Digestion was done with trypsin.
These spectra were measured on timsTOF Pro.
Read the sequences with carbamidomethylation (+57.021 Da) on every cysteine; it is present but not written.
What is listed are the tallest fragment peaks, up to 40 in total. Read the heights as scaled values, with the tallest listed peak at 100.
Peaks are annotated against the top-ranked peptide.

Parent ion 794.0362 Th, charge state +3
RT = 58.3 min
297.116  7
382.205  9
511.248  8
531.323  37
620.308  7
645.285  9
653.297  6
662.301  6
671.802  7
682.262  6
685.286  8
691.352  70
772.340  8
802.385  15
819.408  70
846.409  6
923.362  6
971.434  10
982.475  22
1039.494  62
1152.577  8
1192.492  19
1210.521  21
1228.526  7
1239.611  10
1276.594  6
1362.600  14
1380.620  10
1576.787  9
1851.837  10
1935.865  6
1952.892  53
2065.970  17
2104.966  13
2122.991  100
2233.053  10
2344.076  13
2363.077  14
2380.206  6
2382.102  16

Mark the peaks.
297.116	b3-H2O+
511.248	b5-H2O+
531.323	y5+
620.308	y11++
662.301	b12-H2O++
691.352	y6+
772.340	b14-H2O++
802.385	y7-NH3+
819.408	y7+
846.409	y15++
923.362	b8-H2O+
982.475	y8+
1039.494	y9+
1152.577	y10+
1210.521	b11-H2O+
1228.526	b11+
1239.611	y11+
1380.620	b13-H2O+
1576.787	y14+
1851.837	y16+
1935.865	y17-NH3+
1952.892	y17+
2065.970	y18+
2104.966	y19-H2O+
2122.991	y19+
2233.053	y20-H2O+

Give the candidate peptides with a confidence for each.
EQGLTCDHSLSLGYQCGLVSR, 99%

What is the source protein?
Fibulin-1 (FBLN1, B5X3N0, Salmo salar), residues 113 to 133; the same sequence is also encoded elsewhere (other genes: 2).

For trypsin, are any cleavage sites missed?
None.